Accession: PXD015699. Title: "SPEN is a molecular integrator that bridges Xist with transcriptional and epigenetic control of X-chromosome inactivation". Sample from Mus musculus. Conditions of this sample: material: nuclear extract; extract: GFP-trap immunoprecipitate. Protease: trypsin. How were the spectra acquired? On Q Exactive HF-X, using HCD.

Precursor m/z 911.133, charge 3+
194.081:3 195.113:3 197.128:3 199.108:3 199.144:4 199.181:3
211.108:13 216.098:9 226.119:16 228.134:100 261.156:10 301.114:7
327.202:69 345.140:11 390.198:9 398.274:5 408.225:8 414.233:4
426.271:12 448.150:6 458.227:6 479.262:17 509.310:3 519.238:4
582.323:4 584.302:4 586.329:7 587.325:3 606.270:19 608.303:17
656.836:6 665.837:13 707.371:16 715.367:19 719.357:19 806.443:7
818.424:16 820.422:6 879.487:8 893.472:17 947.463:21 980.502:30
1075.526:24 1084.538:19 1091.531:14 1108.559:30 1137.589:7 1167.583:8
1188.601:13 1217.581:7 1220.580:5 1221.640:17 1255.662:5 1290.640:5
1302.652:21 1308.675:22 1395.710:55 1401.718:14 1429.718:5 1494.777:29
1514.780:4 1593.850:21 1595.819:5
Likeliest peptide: SAGELKEMQDKIVNLQEVLSENEK 0.99
Modifications: none; Monoisotopic mass: 2730.3746 Da; Cleavages seen: 15 of 23; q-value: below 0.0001; Protein: Structural maintenance of chromosomes protein 2 (Smc2, Q8CG48); Location: 249-272
Annotated peaks: 216.098 -> b3; 345.140 -> b4; 390.198 -> y3; 458.227 -> b5; 519.238 -> y4; 606.270 -> y5; 656.836 -> b12-H2O^2+; 665.837 -> b12^2+; 715.367 -> b7; 719.357 -> y6; 818.424 -> y7; 820.422 -> b15-NH3^2+; 947.463 -> y8; 1075.526 -> y9; 1137.589 -> y19^2+; 1188.601 -> y10; 1217.581 -> b11; 1302.652 -> y11; 1401.718 -> y12; 1429.718 -> b13
Another precursor seems to contribute: VQVVSSLQSSVVEAFNK (2+), giving 228.134 -> b2; 261.156 -> y2; 327.202 -> b3; 408.225 -> y3; 426.271 -> b4; 479.262 -> y4; 608.303 -> y5; 707.371 -> y6; 806.443 -> y7; 893.472 -> y8; 980.502 -> y9; 1108.559 -> y10; 1221.640 -> y11; 1308.675 -> y12; 1395.710 -> y13; 1494.777 -> y14; 1593.850 -> y15